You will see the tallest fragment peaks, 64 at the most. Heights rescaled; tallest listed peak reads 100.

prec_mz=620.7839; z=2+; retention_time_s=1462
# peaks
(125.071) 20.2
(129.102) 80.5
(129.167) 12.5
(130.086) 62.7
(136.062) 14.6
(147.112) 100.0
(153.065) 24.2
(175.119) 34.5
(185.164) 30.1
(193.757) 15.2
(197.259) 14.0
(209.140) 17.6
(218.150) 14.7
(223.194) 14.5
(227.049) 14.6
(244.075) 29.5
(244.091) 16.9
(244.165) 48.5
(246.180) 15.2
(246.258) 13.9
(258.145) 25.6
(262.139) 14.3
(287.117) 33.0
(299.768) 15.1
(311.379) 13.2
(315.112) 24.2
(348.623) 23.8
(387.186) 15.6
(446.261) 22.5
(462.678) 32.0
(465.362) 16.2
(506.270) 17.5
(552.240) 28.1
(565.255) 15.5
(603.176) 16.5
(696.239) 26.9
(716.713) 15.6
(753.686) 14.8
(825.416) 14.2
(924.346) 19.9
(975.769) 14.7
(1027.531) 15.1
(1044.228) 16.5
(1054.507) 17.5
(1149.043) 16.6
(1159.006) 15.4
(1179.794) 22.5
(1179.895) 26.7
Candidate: [Delta:H(2)C(2)]-C[Carbamidomethyl]GAEDHVEAVK - 90%
Calculated monoisotopic mass: 1239.5554 Da; Mass error: -1.7 ppm; Matched intensity: 43%; Bonds covered: 8 of 10; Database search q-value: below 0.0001; Species: Homo sapiens; Neutral mass: 1239.553 Da; Residues whose order the peaks leave open: E4-H6
Peak assignments:
147.112  y1
129.102  y1-H2O
130.086  y1-NH3
287.117  a3
462.678  b8²⁺
244.075  b2
696.239  b6
315.112  b3
348.623  b6²⁺
446.261  y4
924.346  b8
1054.507  y10
246.180  y2

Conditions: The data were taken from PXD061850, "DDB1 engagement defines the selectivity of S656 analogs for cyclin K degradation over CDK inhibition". The sample was prepared from Homo sapiens. Sample conditions: strain: OCI-AML5; material: cells. Enzyme used for proteolysis: trypsin. Instrument used: Q Exactive HF. Fragmentation used: HCD.